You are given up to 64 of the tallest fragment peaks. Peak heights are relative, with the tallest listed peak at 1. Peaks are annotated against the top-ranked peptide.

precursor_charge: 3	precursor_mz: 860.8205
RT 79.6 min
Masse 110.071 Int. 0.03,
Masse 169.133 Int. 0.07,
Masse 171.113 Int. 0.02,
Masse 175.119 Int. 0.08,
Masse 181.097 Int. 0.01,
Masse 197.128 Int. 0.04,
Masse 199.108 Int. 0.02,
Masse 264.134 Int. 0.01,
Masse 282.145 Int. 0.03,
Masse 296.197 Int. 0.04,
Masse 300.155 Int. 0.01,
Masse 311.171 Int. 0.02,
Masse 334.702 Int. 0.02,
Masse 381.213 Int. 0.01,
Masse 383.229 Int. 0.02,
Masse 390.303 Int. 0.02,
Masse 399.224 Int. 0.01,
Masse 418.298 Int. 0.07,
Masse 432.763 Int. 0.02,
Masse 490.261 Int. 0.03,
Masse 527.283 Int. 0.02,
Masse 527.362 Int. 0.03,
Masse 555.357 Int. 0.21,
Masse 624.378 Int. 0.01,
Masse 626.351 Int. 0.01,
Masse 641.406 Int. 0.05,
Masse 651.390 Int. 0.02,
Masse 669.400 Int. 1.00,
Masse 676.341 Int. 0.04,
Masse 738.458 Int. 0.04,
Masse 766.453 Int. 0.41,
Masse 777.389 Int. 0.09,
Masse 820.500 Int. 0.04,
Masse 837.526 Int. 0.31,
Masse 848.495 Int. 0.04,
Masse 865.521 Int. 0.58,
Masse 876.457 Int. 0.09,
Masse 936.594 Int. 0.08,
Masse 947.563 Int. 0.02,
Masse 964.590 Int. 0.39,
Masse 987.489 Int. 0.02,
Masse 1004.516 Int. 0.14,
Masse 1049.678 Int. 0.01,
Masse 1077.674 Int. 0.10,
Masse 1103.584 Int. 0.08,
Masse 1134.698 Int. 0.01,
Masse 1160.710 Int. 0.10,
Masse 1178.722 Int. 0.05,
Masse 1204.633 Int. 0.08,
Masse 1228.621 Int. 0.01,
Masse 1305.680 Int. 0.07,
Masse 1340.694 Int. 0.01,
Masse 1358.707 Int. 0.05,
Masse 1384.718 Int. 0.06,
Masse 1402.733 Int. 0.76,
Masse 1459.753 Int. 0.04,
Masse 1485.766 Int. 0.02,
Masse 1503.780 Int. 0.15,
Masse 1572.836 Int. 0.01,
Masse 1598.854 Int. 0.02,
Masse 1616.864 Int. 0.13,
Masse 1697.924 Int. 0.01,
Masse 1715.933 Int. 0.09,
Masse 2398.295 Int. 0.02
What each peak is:
110.07	immonium H
169.13	PV-CO internal
171.11	TP-CO internal
175.12	y1
181.10	TP-H2O internal
197.13	PV internal
199.11	TP internal
282.15	TPT-H2O internal
296.20	PVV internal
300.16	TPT internal
311.17	NPV internal
390.30	a1
399.22	PTTV internal
418.30	b1
490.26	y4
527.28	PTTVQ internal
527.36	a2
555.36	b2
626.35	PTTVQV internal
641.41	a3
651.39	b3-H2O
669.40	b3
676.34	y5
738.46	a4
766.45	b4
777.39	y6
837.53	a5
848.50	b5-NH3
865.52	b5
876.46	y7
936.59	a6
947.56	b6-NH3
964.59	b6
987.49	y8-NH3
1004.52	y8
1049.68	a7
1077.67	b7
1103.58	y9
1160.71	b8-H2O
1178.72	b8
1204.63	y10
1305.68	y11
1384.72	y12-H2O
1402.73	y12
1485.77	y13-H2O
1503.78	y13
1598.85	y14-H2O
1616.86	y14
1697.92	y15-H2O
1715.93	y15
Top hit: (+304.21)-LHNPVVLTPTTVQVTWTVDR
Chance of being right: 0.99
Monoisotopic mass: 2579.4396 Da; Matched intensity: 95%; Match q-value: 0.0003; Measured neutral mass: 2579.440 Da

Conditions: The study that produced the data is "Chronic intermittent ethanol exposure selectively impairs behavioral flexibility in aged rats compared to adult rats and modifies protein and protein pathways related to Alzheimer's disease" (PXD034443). The specimen is from Rattus norvegicus. The sample: material: hippocampus; time: aged (70 weeks old at start); tmt mix: ethanol gavage and water gavage rats; fraction: 13. Proteins were subjected to digestion with trypsin. Analysis was carried out on Q Exactive HF.